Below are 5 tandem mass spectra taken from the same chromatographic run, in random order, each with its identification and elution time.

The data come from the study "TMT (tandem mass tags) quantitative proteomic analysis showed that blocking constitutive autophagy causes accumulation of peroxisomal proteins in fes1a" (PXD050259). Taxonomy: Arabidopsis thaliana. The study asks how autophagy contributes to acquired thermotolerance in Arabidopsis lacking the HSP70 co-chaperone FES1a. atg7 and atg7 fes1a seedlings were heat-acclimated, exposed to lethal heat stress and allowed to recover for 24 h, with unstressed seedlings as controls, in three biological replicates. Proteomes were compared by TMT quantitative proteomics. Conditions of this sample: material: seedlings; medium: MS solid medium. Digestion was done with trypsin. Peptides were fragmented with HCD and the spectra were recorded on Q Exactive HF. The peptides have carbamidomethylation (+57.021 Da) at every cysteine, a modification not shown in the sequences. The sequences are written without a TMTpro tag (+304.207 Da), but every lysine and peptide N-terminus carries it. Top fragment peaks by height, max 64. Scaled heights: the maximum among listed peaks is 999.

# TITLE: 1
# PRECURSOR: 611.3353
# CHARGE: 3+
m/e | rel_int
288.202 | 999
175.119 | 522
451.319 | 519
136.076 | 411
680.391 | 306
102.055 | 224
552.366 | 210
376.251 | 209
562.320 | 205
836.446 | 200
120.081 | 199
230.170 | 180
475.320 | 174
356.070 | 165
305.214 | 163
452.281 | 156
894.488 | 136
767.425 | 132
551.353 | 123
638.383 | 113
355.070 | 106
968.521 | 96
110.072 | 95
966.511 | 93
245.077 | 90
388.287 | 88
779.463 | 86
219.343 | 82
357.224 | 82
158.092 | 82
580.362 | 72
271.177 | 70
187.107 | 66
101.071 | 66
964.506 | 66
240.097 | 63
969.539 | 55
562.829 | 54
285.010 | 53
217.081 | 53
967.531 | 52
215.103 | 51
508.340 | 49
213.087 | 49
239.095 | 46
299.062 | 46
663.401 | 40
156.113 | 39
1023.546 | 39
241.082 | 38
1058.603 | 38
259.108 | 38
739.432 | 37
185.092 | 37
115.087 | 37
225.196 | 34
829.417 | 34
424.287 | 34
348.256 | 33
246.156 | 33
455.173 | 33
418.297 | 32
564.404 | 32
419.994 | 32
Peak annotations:
101.071,immonium Q
102.055,immonium E
120.081,immonium F
305.214,tag ion
424.287,a1
451.319,y1
452.281,b1
551.353,b2
552.366,y2
663.401,y3-NH3
680.391,b3
779.463,b4
894.488,b5
Likeliest peptide: FVEVDEEQTK (confidence 99%)
RT (min): 58.1

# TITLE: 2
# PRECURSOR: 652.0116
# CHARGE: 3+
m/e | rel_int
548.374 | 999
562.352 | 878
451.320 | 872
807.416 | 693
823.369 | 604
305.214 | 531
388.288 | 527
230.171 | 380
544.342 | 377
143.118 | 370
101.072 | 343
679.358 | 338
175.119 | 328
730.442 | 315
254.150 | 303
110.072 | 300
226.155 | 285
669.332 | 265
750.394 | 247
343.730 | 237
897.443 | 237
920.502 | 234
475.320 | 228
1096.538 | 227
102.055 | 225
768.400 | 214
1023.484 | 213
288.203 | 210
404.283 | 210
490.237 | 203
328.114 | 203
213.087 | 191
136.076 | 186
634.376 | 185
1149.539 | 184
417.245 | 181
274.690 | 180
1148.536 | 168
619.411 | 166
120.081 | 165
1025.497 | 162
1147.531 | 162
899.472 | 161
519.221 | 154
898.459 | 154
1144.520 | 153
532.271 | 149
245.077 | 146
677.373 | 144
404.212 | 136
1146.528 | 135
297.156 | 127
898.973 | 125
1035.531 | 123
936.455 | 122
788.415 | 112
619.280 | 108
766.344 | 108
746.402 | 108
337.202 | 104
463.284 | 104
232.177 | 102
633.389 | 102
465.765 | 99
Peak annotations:
101.072,immonium Q
102.055,immonium E
110.072,immonium H
175.119,y1
288.203,y2
297.156,int. PAQ
305.214,tag ion
404.283,b1
417.245,y3
475.320,b2
532.271,y4
544.342,b3-H2O
562.352,b3
669.332,y5
730.442,b5
750.394,y6-H2O
768.400,y6
897.443,y7
1025.497,y8
1096.538,y9
Likeliest peptide: VASPAQAQEVHDELR (confidence 90%)
RT (min): 42.2

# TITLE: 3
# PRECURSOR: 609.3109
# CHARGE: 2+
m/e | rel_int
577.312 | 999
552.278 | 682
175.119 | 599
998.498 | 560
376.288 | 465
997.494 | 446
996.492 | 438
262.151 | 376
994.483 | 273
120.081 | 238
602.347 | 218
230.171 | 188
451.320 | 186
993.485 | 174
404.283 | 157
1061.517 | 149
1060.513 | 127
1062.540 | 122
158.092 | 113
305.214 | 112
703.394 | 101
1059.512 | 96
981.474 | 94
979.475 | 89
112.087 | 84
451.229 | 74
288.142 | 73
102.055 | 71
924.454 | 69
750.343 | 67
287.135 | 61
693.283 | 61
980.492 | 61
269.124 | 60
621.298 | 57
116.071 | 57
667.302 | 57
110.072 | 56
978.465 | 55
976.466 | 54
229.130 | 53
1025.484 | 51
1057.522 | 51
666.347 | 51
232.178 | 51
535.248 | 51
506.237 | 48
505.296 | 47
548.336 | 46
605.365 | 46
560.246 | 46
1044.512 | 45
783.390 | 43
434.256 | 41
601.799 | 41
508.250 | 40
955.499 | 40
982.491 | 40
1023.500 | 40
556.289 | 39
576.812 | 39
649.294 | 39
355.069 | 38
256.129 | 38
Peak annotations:
102.055,immonium E
112.087,immonium R-NH3
120.081,immonium F
158.092,y1-NH3
175.119,y1
287.135,y2-NH3
305.214,tag ion
376.288,a1
404.283,b1
451.229,y3
535.248,y4-NH3
552.278,y4
577.312,p-CH4SO²⁺
602.347,b3-CH4SO
649.294,y5-H2O
666.347,b3
667.302,y5
703.394,b4-CH4SO
750.343,y6-CH4SO
1025.484,b6-H2O
Likeliest peptide: VM[+15.9949]DTFER (confidence 98%)
RT (min): 39.8

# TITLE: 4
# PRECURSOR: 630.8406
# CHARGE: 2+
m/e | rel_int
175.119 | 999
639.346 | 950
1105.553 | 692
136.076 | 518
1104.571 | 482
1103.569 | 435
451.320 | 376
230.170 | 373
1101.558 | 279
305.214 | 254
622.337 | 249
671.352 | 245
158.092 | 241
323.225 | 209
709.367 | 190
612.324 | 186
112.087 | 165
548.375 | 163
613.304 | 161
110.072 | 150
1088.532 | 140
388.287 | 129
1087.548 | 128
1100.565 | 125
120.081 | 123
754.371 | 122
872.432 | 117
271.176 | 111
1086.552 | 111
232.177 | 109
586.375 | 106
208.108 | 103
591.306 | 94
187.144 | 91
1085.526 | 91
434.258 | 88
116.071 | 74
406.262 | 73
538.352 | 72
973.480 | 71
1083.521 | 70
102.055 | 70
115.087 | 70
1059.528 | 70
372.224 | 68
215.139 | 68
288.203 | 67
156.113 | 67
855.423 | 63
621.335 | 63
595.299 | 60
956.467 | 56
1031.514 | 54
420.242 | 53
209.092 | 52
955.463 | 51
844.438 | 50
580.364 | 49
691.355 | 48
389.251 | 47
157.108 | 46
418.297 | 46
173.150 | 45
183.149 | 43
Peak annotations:
112.087,immonium R-NH3
136.076,immonium Y
157.108,y1-H2O
158.092,y1-NH3
175.119,y1
271.176,y2-NH3
288.203,y2
305.214,tag ion
372.224,y3-NH3
389.251,y3
406.262,b1
621.335,y5-H2O
622.337,b3
639.346,y5
691.355,b4-H2O
709.367,b4
754.371,y6
844.438,a5
855.423,y7
872.432,b5
955.463,b6-H2O
956.467,b6-H2O+i
973.480,b6
Likeliest peptide: TTDSYTLR (confidence 99%)
RT (min): 35.3

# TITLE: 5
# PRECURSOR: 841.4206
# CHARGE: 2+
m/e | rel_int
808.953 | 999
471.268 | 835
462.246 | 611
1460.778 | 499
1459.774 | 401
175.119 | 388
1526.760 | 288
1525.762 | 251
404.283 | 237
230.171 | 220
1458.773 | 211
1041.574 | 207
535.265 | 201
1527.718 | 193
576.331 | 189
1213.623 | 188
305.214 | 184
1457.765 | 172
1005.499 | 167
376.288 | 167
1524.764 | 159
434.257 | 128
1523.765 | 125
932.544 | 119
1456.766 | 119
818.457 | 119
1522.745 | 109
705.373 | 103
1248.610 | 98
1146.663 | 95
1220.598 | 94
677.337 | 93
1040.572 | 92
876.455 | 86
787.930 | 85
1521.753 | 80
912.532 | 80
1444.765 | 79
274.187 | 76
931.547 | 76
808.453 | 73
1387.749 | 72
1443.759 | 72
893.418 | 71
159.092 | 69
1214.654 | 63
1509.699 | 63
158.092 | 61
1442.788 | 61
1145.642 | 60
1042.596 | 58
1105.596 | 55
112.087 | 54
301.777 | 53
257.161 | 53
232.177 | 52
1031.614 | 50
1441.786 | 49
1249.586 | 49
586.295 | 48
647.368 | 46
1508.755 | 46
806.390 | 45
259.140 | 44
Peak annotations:
112.087,immonium R-NH3
158.092,y1-NH3
159.092,immonium W
175.119,y1
259.140,y2-NH3
305.214,tag ion
434.257,b1
462.246,y3
677.337,b4
806.390,b5
876.455,y7
893.418,b6
1005.499,y8
1220.598,b9
Likeliest peptide: EAGDESIVDWTR (confidence 99%)
RT (min): 66.2